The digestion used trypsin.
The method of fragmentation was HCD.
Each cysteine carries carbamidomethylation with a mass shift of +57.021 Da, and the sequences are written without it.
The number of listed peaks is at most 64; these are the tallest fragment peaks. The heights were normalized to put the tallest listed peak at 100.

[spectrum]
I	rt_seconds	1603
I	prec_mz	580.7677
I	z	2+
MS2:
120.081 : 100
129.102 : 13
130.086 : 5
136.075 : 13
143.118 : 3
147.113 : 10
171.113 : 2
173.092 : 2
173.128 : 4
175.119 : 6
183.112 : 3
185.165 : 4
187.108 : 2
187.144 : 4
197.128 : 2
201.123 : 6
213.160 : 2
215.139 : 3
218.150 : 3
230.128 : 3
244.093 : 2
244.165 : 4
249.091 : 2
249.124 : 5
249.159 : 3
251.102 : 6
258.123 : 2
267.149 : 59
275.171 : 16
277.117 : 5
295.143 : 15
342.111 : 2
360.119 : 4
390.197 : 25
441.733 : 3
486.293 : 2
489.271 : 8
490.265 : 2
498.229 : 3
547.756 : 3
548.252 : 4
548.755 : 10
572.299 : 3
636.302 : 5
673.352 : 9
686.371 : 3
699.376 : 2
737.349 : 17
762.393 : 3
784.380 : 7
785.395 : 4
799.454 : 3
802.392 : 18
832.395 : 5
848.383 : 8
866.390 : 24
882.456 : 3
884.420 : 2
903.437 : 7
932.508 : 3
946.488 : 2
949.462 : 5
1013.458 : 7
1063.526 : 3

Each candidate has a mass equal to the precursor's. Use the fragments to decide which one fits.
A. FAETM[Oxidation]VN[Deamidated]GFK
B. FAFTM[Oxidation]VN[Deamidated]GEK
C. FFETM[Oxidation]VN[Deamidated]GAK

C, that is, FFETM[Oxidation]VN[Deamidated]GAK.

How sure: 0.99
Peak annotations: 120.081 immonium F | 267.149 a2 | 390.197 y4 | 866.390 y8 | 802.392 y8-CH4SO | 737.349 y7 | 275.171 y3 | 295.143 b2 | 129.102 y1-H2O | 147.113 y1 | 673.352 y7-CH4SO | 489.271 y5 | 848.383 y8-H2O | 1013.458 y9 | 201.123 y2-NH3 | 949.462 y9-CH4SO | 277.117 int. FE | 636.302 y6 | 249.124 int. FE-CO | 130.086 y1-NH3 | 218.150 y2 | 572.299 y6-CH4SO | 498.229 y9-H2O++ | 249.091 int. TM[Oxidation] | 244.093 int. N[Deamidated]GA